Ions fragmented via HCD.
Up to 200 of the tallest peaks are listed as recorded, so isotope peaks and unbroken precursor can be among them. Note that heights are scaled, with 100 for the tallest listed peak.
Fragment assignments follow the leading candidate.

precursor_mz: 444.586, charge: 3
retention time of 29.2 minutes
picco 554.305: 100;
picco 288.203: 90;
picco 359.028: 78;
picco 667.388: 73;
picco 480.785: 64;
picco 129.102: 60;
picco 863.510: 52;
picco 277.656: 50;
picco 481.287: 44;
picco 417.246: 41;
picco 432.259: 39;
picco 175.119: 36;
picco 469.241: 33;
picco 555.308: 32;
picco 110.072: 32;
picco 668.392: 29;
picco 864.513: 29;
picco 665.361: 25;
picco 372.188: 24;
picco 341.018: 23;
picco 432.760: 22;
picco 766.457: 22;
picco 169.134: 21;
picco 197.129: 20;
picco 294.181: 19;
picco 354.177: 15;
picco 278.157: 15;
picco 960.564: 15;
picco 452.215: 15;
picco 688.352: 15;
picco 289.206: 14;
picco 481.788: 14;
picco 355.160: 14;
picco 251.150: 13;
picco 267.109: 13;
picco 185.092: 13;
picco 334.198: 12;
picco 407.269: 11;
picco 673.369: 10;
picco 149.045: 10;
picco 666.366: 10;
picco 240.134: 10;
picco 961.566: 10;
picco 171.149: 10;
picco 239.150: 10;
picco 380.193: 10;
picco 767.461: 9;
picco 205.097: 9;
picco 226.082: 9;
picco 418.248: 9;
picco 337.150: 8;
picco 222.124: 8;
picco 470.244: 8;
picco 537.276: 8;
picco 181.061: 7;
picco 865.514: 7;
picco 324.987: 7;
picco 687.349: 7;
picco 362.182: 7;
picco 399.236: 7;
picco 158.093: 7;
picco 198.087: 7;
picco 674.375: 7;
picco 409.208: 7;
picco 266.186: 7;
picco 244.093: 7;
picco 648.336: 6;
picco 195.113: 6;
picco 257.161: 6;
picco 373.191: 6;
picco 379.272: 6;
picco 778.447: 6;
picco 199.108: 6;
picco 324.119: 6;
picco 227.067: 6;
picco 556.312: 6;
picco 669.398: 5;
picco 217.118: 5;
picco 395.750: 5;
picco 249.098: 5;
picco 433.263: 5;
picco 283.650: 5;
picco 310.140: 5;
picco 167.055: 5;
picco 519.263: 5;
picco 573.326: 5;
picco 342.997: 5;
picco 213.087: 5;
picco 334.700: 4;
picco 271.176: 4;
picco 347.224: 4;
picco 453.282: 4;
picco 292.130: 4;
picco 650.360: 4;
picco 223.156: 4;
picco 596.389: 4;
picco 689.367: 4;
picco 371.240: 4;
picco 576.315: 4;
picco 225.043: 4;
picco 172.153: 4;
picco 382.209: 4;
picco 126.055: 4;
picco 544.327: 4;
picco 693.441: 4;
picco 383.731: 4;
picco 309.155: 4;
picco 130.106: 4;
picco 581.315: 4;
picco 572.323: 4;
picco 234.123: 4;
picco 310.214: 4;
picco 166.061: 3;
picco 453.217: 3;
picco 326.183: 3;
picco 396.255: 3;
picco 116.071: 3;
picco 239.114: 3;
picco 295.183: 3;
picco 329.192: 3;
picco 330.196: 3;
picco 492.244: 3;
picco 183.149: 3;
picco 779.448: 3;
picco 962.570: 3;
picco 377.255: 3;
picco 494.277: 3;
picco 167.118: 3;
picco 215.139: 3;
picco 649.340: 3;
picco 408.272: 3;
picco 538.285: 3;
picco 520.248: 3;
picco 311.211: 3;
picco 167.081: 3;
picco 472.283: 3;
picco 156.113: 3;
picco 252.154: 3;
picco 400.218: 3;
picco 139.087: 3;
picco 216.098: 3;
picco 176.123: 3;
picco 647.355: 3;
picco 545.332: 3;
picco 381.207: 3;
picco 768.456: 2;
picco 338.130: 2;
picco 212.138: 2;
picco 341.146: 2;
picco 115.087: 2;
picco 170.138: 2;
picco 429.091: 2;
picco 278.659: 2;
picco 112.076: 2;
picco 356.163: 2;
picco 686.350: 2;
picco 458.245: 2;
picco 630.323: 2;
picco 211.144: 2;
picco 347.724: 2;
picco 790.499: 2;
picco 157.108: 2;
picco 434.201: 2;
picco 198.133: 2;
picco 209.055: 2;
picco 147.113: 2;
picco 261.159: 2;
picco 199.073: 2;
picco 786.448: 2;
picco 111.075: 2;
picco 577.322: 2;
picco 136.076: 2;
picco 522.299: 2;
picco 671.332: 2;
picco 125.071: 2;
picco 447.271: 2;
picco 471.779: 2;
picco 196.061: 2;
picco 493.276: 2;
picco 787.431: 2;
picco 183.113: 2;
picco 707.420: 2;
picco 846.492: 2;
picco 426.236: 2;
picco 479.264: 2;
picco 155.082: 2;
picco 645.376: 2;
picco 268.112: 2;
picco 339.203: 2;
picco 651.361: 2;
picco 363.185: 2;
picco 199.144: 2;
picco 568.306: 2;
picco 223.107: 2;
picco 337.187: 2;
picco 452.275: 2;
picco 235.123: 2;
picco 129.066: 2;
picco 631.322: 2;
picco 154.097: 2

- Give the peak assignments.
  175.119 = y1+, 288.203 = y2+, 417.246 = y3+, 554.305 = y4+, 277.656 = y4++, 667.388 = y5+, 334.198 = y5++, 766.457 = y6+, 383.731 = y6++, 863.510 = y7+, 432.259 = y7++, 960.564 = y8+, 480.785 = y8++, 257.161 = b2+, 372.188 = b3+, 469.241 = b4+, 235.123 = b4++, 283.650 = b5++, 665.361 = b6+, 778.447 = b7+, 157.108 = y1-H2O+, 158.093 = y1-NH3+, 271.176 = y2-NH3+, 399.236 = y3-H2O+, 400.218 = y3-NH3+, 537.276 = y4-NH3+, 650.360 = y5-NH3+, 471.779 = y8-H2O++, 239.150 = b2-H2O+, 240.134 = b2-NH3+, 354.177 = b3-H2O+, 355.160 = b3-NH3+, 452.215 = b4-NH3+, 647.355 = b6-H2O+, 648.336 = b6-NH3+, 167.118 = int(PP-CO), 169.134 = int(PV-CO), 185.092 = int(DP-CO), 195.113 = int(PP), 197.129 = int(PV), 213.087 = int(DP), 216.098 = int(QD-CO), 223.156 = int(IH-CO), 239.114 = int(HE-CO), 244.093 = int(QD), 249.098 = int(HE-H2O), 251.150 = int(IH), 267.109 = int(HE), 294.181 = int(PPV), 310.140 = int(DPP), 310.214 = int(PVI), 341.146 = int(QDP), 362.182 = int(IHE-H2O), 380.193 = int(IHE), 409.208 = int(DPPV), 447.271 = int(PVIH), 479.264 = int(VIHE), 493.276 = int(IHEL), 544.327 = int(PPVIH), 576.315 = int(PVIHE), 673.369 = int(PPVIHE), 110.072 = imm. H, 111.075 = imm. H isotope, 170.138 = int(PV-CO) isotope, 176.123 = y1+ isotope, 198.133 = int(PV) isotope, 252.154 = int(IH) isotope, 268.112 = int(HE) isotope, 278.157 = y4++ isotope, 278.659 = y4++ 2nd isotope, 289.206 = y2+ isotope, 295.183 = int(PPV) isotope, 334.700 = y5++ isotope, 356.163 = b3-NH3+ isotope, 363.185 = int(IHE-H2O) isotope, 373.191 = b3+ isotope, 418.248 = y3+ isotope, 432.760 = y7++ isotope, 433.263 = y7++ 2nd isotope, 453.217 = b4-NH3+ isotope, 470.244 = b4+ isotope, 481.287 = y8++ isotope, 481.788 = y8++ 2nd isotope, 538.285 = y4-NH3+ isotope, 545.332 = int(PPVIH) isotope, 555.308 = y4+ isotope, 556.312 = y4+ 2nd isotope, 577.322 = int(PVIHE) isotope, 649.340 = b6-NH3+ isotope, 651.361 = y5-NH3+ isotope, 666.366 = b6+ isotope, 668.392 = y5+ isotope, 669.398 = y5+ 2nd isotope, 674.375 = int(PPVIHE) isotope, 767.461 = y6+ isotope, 779.448 = b7+ isotope, 864.513 = y7+ isotope, 865.514 = y7+ 2nd isotope, 961.566 = y8+ isotope, 962.570 = y8+ 2nd isotope

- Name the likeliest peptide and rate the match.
  KQDPPVIHELR
Conf.: very strong
Runners-up: none